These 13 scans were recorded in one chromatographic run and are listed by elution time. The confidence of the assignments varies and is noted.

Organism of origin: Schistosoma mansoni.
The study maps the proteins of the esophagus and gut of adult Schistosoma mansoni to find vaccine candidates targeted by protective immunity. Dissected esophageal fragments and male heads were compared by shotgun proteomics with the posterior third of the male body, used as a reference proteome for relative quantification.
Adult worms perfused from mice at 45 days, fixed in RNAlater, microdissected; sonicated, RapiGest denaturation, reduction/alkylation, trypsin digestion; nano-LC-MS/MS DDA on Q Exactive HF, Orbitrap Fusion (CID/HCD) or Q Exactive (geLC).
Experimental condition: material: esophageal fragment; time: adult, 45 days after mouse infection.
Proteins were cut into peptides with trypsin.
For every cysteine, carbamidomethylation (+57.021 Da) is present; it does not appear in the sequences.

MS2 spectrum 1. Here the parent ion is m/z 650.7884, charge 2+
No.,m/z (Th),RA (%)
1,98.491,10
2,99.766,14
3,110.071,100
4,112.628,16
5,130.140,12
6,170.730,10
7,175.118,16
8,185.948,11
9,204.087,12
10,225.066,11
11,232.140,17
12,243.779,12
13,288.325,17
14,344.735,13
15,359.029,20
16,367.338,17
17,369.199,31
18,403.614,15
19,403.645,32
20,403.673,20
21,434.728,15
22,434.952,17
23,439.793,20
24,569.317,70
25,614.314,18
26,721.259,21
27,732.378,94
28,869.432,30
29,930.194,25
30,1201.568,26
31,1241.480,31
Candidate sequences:
1) NSDDHYSLHGR [near certain, 99%]
Chemical formula: C53H77N19O20
Theoretical neutral mass: 1299.5592 Da
Fragment ions:
110.07  H immonium
175.12  y1
232.14  y2
369.20  y3
569.32  y5
732.38  y6
869.43  y7

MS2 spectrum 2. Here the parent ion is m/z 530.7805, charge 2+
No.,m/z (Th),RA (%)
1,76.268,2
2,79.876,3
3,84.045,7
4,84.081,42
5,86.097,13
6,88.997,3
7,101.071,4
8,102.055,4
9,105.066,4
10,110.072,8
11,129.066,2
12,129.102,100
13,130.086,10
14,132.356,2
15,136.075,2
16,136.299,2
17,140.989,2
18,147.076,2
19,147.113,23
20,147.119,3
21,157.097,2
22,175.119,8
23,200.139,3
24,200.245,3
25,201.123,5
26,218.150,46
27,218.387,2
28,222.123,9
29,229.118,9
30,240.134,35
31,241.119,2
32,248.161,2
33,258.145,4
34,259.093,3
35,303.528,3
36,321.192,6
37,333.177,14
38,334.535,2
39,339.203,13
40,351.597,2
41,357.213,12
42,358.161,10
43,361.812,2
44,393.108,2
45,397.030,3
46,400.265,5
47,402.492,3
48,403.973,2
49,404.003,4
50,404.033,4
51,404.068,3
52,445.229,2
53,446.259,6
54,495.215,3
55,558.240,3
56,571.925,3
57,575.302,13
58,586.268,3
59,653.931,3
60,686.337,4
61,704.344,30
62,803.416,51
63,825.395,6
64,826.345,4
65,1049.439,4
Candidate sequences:
1) EKVEEIDAK [near certain, 99%]
Chemical formula: C45H77N11O18
Theoretical neutral mass: 1059.5448 Da
Fragment ions:
84.05  E-H2O immonium
84.08  K-NH3 immonium
86.10  L/I immonium
102.06  a1
129.10  y1-H2O
130.09  y1-NH3
147.11  y1
200.14  y2-H2O
201.12  y2-NH3
218.15  y2
229.12  internal-VE
240.13  b2-H2O
241.12  b2-NH3
258.15  b2
259.09  internal-EE
333.18  y3
339.20  b3-H2O
357.21  b3
358.16  internal-VEE
446.26  y4
575.30  y5
686.34  y6-H2O
704.34  y6
803.42  y7
825.40  b7-H2O

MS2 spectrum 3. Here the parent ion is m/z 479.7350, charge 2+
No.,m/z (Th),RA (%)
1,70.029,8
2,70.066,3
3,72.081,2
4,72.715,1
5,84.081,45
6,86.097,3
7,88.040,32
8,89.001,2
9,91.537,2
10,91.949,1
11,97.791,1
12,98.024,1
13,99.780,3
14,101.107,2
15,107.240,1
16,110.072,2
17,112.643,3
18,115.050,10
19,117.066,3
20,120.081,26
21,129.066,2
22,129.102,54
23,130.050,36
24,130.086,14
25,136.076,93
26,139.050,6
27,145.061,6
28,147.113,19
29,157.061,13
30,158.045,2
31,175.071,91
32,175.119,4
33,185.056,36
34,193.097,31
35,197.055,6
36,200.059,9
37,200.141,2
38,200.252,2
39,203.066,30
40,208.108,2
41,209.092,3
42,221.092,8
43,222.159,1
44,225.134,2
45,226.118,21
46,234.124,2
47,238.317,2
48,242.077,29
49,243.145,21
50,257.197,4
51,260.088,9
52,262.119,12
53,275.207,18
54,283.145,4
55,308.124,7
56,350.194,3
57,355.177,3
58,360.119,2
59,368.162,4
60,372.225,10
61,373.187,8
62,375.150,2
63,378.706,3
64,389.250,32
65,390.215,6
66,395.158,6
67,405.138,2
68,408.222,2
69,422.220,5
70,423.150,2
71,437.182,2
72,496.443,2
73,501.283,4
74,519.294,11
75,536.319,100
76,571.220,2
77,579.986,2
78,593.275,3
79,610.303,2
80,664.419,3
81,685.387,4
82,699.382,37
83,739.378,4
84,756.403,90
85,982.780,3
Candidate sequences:
1) DSGYFNKK [near certain, 99%]
Chemical formula: C43H63N11O14
Theoretical neutral mass: 957.4556 Da
Fragment ions:
84.08  K-NH3 immonium
88.04  a1
101.11  K immonium
117.07  internal-SG-CO
120.08  F immonium
129.10  y1-H2O
130.09  y1-NH3
136.08  Y immonium
145.06  internal-SG
147.11  y1
175.07  a2
185.06  b2-H2O
193.10  internal-GY-CO
203.07  b2
221.09  internal-GY
234.12  internal-FN-CO
242.08  b3-H2O
243.15  internal-NK
257.20  y2-H2O
260.09  b3
262.12  internal-FN
275.21  y2
308.12  internal-SGY
350.19  y5²⁺
368.16  internal-GYF
372.23  y3-NH3
378.71  y6²⁺
389.25  y3
390.22  internal-FNK
395.16  a4
405.14  b4-H2O
422.22  y7²⁺
423.15  b4
519.29  y4-NH3
536.32  y4
699.38  y5
739.38  y6-NH3
756.40  y6

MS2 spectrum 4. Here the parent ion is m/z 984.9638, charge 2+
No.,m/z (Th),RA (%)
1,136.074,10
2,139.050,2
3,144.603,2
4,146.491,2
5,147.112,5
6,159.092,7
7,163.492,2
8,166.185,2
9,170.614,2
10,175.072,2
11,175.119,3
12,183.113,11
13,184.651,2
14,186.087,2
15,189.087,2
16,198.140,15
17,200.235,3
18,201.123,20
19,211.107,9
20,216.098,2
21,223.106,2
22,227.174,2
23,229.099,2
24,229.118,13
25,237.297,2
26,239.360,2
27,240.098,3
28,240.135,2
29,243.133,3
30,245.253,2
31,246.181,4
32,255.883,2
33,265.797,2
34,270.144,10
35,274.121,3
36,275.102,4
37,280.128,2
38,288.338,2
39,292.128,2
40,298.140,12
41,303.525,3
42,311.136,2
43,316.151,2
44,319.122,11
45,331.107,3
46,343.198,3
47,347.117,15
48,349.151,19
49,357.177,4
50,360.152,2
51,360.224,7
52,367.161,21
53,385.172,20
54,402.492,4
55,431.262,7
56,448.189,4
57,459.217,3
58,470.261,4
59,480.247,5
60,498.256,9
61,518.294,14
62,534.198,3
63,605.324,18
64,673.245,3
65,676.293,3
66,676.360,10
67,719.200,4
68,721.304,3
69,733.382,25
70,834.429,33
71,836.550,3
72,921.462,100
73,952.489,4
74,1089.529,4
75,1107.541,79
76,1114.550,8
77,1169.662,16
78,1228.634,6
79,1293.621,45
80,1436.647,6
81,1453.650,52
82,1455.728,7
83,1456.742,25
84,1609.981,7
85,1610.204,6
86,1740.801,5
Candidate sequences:
1) EVSSICWWSTGASSANVK [near certain, 99%]
Chemical formula: C85H129N23O29S
Theoretical neutral mass: 1967.9047 Da
Fragment ions:
147.11  y1
159.09  W immonium
175.07  internal-SS
186.09  internal-AN
189.09  internal-ST
201.12  a2
211.11  b2-H2O
216.10  internal-GAS
229.12  b2
246.18  y2
274.12  internal-IC
298.14  b3-H2O
316.15  b3
319.12  internal-CW-CO
343.20  y3-NH3
347.12  internal-CW
360.15  internal-SSAN
360.22  y3
385.17  b4-H2O
431.26  y4
498.26  b5-H2O
518.29  y5
605.32  y6
676.29  b6
676.36  y7
733.38  y8
834.43  y9
921.46  y10
1089.53  y11-H2O
1107.54  y11
1293.62  y12
1453.65  y13
1740.80  y16

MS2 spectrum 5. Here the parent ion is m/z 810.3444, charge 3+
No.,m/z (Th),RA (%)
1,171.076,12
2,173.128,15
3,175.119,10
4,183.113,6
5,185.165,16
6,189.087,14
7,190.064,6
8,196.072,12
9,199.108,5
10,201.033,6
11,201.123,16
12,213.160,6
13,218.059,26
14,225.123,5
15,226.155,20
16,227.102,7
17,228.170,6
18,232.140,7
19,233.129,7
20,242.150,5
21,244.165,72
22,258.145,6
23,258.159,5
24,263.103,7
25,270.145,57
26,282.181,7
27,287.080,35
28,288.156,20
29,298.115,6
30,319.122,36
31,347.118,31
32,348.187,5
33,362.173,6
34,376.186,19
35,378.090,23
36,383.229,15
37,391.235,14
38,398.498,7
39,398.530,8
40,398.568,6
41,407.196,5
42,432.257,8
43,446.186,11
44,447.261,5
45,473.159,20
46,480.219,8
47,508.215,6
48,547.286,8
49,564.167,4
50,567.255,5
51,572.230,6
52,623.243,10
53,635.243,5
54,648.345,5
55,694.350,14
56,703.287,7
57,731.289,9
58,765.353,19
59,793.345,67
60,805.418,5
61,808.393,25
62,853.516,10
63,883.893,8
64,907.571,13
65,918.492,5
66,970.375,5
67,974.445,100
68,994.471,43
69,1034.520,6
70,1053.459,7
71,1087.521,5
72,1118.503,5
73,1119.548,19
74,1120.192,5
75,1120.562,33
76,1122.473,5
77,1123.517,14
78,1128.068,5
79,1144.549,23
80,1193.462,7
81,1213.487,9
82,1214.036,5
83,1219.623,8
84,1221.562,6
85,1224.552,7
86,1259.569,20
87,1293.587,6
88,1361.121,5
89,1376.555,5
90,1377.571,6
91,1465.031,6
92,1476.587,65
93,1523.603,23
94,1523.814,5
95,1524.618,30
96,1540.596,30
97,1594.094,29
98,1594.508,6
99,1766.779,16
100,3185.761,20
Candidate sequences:
1) GCCWVPESGHDGLPYCYFPK [near certain, 99%]
Chemical formula: C109H149N27O31S3
Theoretical neutral mass: 2428.0075 Da
Fragment ions:
190.06  a2
218.06  b2
226.16  y2-H2O
244.17  y2
378.09  b3
391.24  y3
446.19  internal-CWV
508.22  internal-PESGH
564.17  b4
623.24  internal-PESGHD
731.29  internal-PYCYF
883.89  y15²⁺
974.45  y7
1087.52  y8
1144.55  y9
1259.57  y10
1766.78  y15

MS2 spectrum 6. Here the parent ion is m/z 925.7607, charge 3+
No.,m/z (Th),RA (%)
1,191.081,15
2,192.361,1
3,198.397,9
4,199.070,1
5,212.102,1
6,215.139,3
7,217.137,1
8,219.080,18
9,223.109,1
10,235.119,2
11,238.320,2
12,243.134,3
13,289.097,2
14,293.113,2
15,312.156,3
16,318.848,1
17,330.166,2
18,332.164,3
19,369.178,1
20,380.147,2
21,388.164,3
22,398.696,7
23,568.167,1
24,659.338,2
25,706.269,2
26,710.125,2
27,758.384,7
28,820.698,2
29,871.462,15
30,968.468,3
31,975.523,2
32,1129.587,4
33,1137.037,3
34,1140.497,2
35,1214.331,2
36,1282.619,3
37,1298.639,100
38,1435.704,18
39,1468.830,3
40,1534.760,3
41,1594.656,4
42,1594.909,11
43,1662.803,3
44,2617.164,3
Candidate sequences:
1) SMIESYELCQVHPQSDIGYYSLR [very likely, 90%]
Chemical formula: C121H183N31O40S2
Theoretical neutral mass: 2774.2680 Da
Fragment ions:
191.08  a2
215.14  internal-IE-CO
219.08  b2
235.12  internal-HP
243.13  internal-IE
289.10  internal-CQ
293.11  internal-YE
312.16  internal-IES-H2O
330.17  internal-IES
332.16  b3
380.15  internal-ESY
388.16  internal-CQV
758.38  y6
871.46  y7
968.47  y16²⁺
1298.64  y11
1435.70  y12
1534.76  y13
1662.80  y14

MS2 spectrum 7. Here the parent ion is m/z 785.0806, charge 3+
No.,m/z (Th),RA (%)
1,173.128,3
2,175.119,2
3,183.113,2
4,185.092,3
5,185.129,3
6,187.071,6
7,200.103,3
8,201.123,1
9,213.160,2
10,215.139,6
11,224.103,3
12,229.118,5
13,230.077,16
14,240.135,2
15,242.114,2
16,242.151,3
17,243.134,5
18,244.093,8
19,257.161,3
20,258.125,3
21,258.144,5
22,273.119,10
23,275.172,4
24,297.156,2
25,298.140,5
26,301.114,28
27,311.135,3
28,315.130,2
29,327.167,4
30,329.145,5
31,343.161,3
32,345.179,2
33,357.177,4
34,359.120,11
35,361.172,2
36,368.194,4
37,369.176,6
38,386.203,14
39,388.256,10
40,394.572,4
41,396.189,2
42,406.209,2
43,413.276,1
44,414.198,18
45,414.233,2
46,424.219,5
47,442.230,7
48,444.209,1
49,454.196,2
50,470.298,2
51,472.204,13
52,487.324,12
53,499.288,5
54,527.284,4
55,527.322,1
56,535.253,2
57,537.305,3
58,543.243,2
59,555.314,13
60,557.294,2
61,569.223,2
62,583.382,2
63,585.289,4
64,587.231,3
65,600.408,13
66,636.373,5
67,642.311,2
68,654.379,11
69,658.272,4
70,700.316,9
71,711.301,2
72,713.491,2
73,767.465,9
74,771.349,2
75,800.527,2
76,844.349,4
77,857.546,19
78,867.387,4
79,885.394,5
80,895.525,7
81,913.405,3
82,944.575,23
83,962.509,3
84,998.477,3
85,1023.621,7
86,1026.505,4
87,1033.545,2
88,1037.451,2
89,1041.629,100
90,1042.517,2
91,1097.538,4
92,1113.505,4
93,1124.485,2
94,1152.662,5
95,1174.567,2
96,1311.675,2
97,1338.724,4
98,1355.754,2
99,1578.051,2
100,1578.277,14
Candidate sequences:
1) GGDAILDDQIDAQPSGSIIVLQK [near certain, 99%]
Chemical formula: C101H169N27O37
Theoretical neutral mass: 2352.2173 Da
Fragment ions:
173.13  internal-SI-CO
183.11  internal-SI-H2O
185.09  internal-PS
185.13  internal-AI
187.07  internal-DA
200.10  internal-AQ
201.12  internal-SI
213.16  internal-IV
224.10  internal-PSG-H2O
229.12  internal-LD
230.08  b3
242.11  internal-PSG
242.15  internal-QI
244.09  internal-DQ
257.16  y2-H2O
258.14  y2-NH3
273.12  a4
275.17  y2
297.16  internal-AQP
301.11  b4
315.13  internal-DAQ
329.15  internal-PSGS
345.18  internal-SGSI
357.18  internal-DQI
359.12  internal-DDQ
386.20  a5
388.26  y3
396.19  b5-H2O
413.28  internal-SIIV
414.20  b5
442.23  internal-PSGSI
470.30  y4-NH3
472.20  internal-LDDQ
487.32  y4
499.29  a6
527.28  b6
555.31  internal-PSGSII
583.38  y5-NH3
600.41  y5
642.31  b7
713.49  y6
800.53  y7
857.55  y8
867.39  b9-H2O
885.39  b9
944.58  y9
998.48  b10
1023.62  y10-H2O
1041.63  y10
1113.51  b11
1152.66  y11-NH3
1338.72  y13-NH3
1355.75  y13

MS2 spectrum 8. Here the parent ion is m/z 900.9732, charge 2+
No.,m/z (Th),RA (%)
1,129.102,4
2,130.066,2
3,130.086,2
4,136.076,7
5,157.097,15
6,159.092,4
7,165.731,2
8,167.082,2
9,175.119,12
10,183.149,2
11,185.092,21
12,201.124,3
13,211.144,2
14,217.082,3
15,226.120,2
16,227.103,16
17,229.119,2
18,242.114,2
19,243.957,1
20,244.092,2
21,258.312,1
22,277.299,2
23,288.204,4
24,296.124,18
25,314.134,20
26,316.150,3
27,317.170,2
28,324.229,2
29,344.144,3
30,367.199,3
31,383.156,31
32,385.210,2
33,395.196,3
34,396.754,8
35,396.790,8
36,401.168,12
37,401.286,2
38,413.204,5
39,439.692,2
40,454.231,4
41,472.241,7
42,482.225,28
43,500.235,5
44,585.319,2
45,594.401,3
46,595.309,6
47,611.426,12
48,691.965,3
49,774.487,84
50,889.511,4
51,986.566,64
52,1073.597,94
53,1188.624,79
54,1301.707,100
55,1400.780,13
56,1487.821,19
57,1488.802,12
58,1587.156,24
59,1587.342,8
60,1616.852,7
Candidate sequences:
1) SPESVLDSPDYPLLLR [near certain, 99%]
Chemical formula: C81H129N19O27
Theoretical neutral mass: 1799.9305 Da
Fragment ions:
136.08  Y immonium
157.10  a2
167.08  b2-H2O
175.12  y1
183.15  internal-PL-CO
185.09  b2
201.12  internal-LD-CO
211.14  internal-PL
217.08  internal-ES
227.10  internal-PE
229.12  internal-LD
288.20  y2
296.12  b3-H2O
314.13  b3
316.15  internal-ESV
324.23  internal-PLL
383.16  b4-H2O
401.17  b4
401.29  y3
413.20  internal-PESV
472.24  a5
482.23  b5-H2O
500.24  b5
594.40  y5-NH3
595.31  b6-H2O
611.43  y5
774.49  y6
889.51  y7
986.57  y8
1073.60  y9
1188.62  y10
1301.71  y11
1400.78  y12
1487.82  y13
1616.85  y14

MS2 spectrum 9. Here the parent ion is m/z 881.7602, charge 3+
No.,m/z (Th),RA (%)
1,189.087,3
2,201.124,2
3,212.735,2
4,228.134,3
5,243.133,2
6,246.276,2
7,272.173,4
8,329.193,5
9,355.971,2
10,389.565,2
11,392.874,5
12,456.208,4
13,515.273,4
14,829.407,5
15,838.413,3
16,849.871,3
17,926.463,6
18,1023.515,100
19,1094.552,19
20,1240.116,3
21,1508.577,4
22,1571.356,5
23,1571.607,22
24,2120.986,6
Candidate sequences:
1) STADVETSGSVESVSIAPPGAWWPGR [very likely, 90%]
Chemical formula: C116H175N31O40
Theoretical neutral mass: 2642.2613 Da
Fragment ions:
189.09  b2
201.12  internal-SI
329.19  y3
456.21  b5-H2O
515.27  y4
829.41  y7
926.46  y8
1023.52  y9
1094.55  y10

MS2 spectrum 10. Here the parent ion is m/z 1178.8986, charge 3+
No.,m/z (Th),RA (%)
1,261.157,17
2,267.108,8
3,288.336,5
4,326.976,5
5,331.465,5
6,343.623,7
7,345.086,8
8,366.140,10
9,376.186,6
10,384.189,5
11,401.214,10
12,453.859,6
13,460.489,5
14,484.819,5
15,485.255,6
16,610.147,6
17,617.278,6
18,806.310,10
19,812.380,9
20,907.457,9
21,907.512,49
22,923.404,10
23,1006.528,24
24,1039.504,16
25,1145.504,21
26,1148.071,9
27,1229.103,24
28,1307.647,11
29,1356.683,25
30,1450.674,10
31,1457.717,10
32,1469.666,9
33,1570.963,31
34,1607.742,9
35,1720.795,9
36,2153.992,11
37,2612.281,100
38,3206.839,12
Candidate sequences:
1) FLDSCGGSVGVYSQSTGVEVVREDVAQYIEQR [toss-up, 60%]
Fragment ions:
261.16  b2
376.19  b3
806.31  b8-H2O
907.46  y7
923.40  b9
1006.53  y8
1607.74  b30-H2O²⁺
2612.28  y23

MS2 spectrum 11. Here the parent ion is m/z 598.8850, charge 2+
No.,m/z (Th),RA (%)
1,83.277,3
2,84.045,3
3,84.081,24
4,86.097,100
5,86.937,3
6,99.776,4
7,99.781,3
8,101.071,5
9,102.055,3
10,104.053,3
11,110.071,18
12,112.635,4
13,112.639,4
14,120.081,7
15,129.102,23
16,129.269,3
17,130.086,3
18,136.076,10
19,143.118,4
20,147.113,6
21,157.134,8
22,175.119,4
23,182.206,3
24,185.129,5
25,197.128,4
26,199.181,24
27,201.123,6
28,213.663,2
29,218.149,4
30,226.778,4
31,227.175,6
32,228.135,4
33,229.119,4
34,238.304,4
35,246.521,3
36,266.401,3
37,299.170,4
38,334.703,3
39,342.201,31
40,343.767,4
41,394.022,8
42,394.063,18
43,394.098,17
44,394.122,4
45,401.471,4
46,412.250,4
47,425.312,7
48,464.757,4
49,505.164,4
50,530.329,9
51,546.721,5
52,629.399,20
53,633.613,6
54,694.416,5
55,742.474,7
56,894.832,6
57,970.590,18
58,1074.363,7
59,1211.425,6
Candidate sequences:
1) LLDLIVAQLAK [near certain, 99%]
Chemical formula: C56H101N13O15
Theoretical neutral mass: 1195.7540 Da
Fragment ions:
84.05  Q-NH3 immonium
84.08  K-NH3 immonium
86.10  L/I immonium
101.07  Q immonium
129.10  y1-H2O
130.09  y1-NH3
147.11  y1
157.13  internal-LA-CO
185.13  internal-LA
199.18  a2
201.12  y2-NH3
218.15  y2
227.18  b2
229.12  internal-LD
299.17  internal-VAQ
342.20  b3
530.33  y5
629.40  y6
742.47  y7
970.59  y9

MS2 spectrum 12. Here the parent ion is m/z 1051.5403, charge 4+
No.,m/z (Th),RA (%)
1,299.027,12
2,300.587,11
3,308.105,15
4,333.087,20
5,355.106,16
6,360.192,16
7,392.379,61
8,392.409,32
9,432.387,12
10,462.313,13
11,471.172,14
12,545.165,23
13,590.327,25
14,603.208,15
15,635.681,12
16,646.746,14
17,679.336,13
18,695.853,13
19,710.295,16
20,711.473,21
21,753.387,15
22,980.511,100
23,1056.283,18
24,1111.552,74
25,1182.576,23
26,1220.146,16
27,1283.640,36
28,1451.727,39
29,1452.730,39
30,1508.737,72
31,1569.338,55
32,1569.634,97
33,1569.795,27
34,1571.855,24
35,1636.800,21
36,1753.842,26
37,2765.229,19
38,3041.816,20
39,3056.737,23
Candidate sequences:
1) CFYASVLTAKPCLLEPVYLVEIQGPATAMGGIYSTLNR [very likely, 90%]
Chemical formula: C190H300N46O55S3
Theoretical neutral mass: 4202.1254 Da
Fragment ions:
308.11  b2
360.19  internal-PVY
471.17  b3
590.33  y5
710.30  b6-H2O
753.39  y6
980.51  y9
1111.55  y10
1182.58  y11
1283.64  y12
1451.73  y14
1452.73  y14 M+1
1508.74  y15
1636.80  y16
1753.84  b15

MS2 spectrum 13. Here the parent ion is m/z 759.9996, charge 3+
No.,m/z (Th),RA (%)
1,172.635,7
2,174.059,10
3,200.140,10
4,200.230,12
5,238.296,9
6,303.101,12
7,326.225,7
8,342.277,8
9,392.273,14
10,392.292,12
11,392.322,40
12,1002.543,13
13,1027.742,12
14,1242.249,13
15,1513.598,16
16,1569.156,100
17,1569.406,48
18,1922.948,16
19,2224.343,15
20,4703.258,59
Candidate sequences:
1) [Acetyl]-MEAEASYDFVANAEDELGFK [toss-up, 60%]
Fragment ions:
174.06  b1
303.10  b2